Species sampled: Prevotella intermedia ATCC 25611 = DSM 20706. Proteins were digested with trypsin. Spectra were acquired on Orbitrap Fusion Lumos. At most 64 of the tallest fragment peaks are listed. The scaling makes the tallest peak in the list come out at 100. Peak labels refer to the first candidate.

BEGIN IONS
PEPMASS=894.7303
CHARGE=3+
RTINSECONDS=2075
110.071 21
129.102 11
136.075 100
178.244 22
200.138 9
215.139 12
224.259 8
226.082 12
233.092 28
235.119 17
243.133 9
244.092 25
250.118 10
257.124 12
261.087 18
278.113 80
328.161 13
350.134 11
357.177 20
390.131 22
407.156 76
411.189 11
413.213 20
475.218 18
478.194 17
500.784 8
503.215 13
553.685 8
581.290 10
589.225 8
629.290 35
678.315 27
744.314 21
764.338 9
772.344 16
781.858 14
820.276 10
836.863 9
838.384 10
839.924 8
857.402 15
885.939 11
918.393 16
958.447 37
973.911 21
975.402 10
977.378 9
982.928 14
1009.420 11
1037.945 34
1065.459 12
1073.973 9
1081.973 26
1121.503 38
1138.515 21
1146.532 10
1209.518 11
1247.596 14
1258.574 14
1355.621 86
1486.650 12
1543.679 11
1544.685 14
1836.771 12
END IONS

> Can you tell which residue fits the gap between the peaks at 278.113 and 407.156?
The distance between the peaks is 129.043, which fits the residue mass of glutamate (E), 129.043.

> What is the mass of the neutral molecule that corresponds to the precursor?
Take the m/z, subtract 1.00728, multiply what remains by 3, and you get 2681.169 Da.

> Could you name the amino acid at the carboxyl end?
K, that is, lysine.

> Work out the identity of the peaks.
413.21 -> y3 +HEK, 629.29 -> y5 +SE, 744.31 -> y6 +D, 857.40 -> y7 +I, 958.45 -> y8 +T, 1121.50 -> y9 +Y, 1258.57 -> y10 +H, 1355.62 -> y11 +P, 678.32 -> y11^2+, 1486.65 -> y12 +M, 1543.68 -> y13 +G, 772.34 -> y13^2+, 836.86 -> y14^2+ +E, 918.39 -> y15^2+ +Y, 1081.97 -> y18^2+ +AQQ, 1138.52 -> y19^2+ +L, 278.11 -> b2 +YN, 407.16 -> b3 +E, 129.10 -> y1-H2O, 973.91 -> y16-NH3^2+, 1037.95 -> y17-NH3^2+, 261.09 -> b2-NH3, 390.13 -> b3-NH3, 503.22 -> b4-NH3, 250.12 -> a2, 215.14 -> int. TI, 226.08 -> int. NE-H2O, 235.12 -> int. PH, 243.13 -> int. EL, 244.09 -> int. NE, 257.12 -> int. QQ, 328.16 -> int. AQQ, 350.13 -> int. YEG, 357.18 -> int. NEL, 478.19 -> int. QYEG, 110.07 -> immonium H, 136.08 -> immonium Y, 1544.69 -> y13 M+1

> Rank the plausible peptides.
YNELAQQYEGMPHYTIDSEHEK (prob. 99%)

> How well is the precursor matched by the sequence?
Theory gives m/z 894.7307; the error is then -0.5 ppm.

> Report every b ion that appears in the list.
b2 and b3.